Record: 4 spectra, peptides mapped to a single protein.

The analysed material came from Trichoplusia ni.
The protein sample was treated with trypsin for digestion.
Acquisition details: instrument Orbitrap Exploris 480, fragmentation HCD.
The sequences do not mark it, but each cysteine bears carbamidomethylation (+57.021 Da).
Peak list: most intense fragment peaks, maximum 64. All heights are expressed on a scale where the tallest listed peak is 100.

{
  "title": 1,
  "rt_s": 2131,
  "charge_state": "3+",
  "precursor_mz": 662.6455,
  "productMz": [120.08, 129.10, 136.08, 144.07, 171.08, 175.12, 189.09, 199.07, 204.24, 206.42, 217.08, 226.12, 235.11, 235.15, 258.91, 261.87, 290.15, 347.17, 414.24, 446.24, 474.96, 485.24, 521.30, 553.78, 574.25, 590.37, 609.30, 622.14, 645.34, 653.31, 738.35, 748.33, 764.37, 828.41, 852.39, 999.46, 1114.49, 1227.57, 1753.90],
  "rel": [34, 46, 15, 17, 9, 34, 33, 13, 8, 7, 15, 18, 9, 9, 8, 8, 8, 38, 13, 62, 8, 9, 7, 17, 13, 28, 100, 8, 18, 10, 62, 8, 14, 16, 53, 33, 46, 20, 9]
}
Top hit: DTNKDGKIDFNEYVGDR (confident)
Peaks accounted for:
- imm(F), 120.08
- imm(Y), 136.08
- y1, 175.12
- a2, 189.09
- b2-18, 199.07
- b2, 217.08
- y2, 290.15
- y3, 347.17
- int. DGKI, 414.24
- y4, 446.24
- b9-18^2+, 485.24
- b5, 574.25
- y5, 609.30
- y6, 738.35
- y13^2+, 764.37
- y14^2+, 828.41
- y7, 852.39
- y8, 999.46
- y9, 1114.49
- y10, 1227.57

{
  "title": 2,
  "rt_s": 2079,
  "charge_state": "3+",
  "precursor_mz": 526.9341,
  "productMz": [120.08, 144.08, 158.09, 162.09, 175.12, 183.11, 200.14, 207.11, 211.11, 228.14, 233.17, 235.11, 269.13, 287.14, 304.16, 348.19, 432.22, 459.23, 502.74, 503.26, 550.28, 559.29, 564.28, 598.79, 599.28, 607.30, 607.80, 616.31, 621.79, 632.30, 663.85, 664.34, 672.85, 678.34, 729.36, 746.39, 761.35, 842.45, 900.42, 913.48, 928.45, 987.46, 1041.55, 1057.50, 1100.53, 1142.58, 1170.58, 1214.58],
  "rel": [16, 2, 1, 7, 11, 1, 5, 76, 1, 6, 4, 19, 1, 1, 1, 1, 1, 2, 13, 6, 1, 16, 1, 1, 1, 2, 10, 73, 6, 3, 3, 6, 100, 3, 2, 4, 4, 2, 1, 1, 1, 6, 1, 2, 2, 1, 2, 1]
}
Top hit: SFINLSREEAQER (confident)
Peaks accounted for:
- imm(F), 120.08
- y1-17, 158.09
- y1, 175.12
- int. IN-28, 200.14
- a2, 207.11
- int. IN, 228.14
- b2, 235.11
- y2-17, 287.14
- y2, 304.16
- b3, 348.19
- y3, 432.22
- y7^2+, 459.23
- y8^2+, 502.74
- y4, 503.26
- y9-18^2+, 550.28
- y9^2+, 559.29
- y10-18^2+, 607.30
- y10-17^2+, 607.80
- y10^2+, 616.31
- y5, 632.30
- y11-18^2+, 663.85
- y11-17^2+, 664.34
- y11^2+, 672.85
- y12^2+, 746.39
- y6, 761.35
- y7-17, 900.42
- y8-17, 987.46
- y9-17, 1100.53
- y10-17, 1214.58

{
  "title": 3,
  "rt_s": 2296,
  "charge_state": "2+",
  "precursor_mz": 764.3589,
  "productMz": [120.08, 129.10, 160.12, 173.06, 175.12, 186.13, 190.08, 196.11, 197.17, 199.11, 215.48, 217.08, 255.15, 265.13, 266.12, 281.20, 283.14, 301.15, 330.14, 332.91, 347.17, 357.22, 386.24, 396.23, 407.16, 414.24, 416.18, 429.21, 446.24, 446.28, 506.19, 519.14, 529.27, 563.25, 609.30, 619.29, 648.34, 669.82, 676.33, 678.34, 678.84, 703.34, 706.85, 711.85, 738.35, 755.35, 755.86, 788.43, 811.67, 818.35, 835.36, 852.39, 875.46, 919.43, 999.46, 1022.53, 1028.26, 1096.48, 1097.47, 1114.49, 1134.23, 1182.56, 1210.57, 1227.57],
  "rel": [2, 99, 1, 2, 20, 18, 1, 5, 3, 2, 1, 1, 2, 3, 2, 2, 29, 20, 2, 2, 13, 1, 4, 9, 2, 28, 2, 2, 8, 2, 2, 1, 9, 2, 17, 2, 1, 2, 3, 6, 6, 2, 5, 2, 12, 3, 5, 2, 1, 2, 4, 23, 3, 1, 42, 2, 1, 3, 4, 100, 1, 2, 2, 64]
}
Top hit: DGKIDFNEYVGDR (confident)
Peaks accounted for:
- imm(F), 120.08
- b2, 173.06
- y1, 175.12
- int. GK, 186.13
- b3-18, 283.14
- b3, 301.15
- y3-17, 330.14
- y3, 347.17
- int. KID, 357.22
- a4, 386.24
- b4-18, 396.23
- int. NEY, 407.16
- b4, 414.24
- y4-17, 429.21
- y4, 446.24
- b5, 529.27
- y5, 609.30
- y11-17^2+, 669.82
- b6, 676.33
- y11^2+, 678.34
- y11^2+ isotope, 678.84
- y12^2+, 706.85
- y6, 738.35
- precursor-18^2+, 755.35
- precursor-17^2+, 755.86
- y7-17, 835.36
- y7, 852.39
- b8, 919.43
- y8, 999.46
- y9-18, 1096.48
- y9-17, 1097.47
- y9, 1114.49
- y10, 1227.57

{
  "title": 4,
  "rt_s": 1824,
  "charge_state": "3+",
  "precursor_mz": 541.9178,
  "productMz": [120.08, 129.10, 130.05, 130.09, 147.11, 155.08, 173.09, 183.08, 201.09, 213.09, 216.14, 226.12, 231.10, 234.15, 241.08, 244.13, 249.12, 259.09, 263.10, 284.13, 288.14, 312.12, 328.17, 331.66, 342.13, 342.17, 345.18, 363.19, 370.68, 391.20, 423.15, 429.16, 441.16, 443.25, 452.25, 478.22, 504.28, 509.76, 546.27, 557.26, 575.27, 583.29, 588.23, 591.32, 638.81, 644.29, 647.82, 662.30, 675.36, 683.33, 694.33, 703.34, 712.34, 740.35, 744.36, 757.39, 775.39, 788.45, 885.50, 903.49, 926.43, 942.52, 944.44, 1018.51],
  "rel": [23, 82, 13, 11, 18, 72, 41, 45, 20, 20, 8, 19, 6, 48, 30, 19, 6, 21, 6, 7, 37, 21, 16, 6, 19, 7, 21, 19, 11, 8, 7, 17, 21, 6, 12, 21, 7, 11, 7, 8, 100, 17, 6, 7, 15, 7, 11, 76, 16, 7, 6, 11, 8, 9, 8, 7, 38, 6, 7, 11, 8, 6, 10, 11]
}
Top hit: EAEEFDKLSPDESK (confident)
Peaks accounted for:
- imm(F), 120.08
- y1-18, 129.10
- y1-17, 130.09
- y1, 147.11
- a2, 173.09
- b2-18, 183.08
- b2, 201.09
- int. PD, 213.09
- y2-18, 216.14
- y4-17^2+, 231.10
- y2, 234.15
- int. EE-18, 241.08
- int. DK, 244.13
- int. EE, 259.09
- int. FD, 263.10
- y5^2+, 288.14
- b3-18, 312.12
- y6^2+, 331.66
- int. PDE, 342.13
- y3-18, 345.18
- y3, 363.19
- int. FDK, 391.20
- int. SPDE, 429.16
- b4-18, 441.16
- y8^2+, 452.25
- y4, 478.22
- int. FDKL, 504.28
- y9^2+, 509.76
- y5-18, 557.26
- y5, 575.27
- y10^2+, 583.29
- b5-18, 588.23
- y11-18^2+, 638.81
- y6-18, 644.29
- y11^2+, 647.82
- y6, 662.30
- y12-18^2+, 703.34
- y12^2+, 712.34
- y7, 775.39
- y8, 903.49
- b8-18, 944.44
- y9, 1018.51

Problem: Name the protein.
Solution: Reticulocalbin-3 (LOC113501104, A0A7E5WB83).

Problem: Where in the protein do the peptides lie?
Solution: EAEEFDKLSPDESK (71-84), SFINLSREEAQER (114-126), DTNKDGKIDFNEYVGDR (216-232), DGKIDFNEYVGDR (220-232).

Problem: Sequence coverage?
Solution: 13% of the protein: 44 of 329 residues.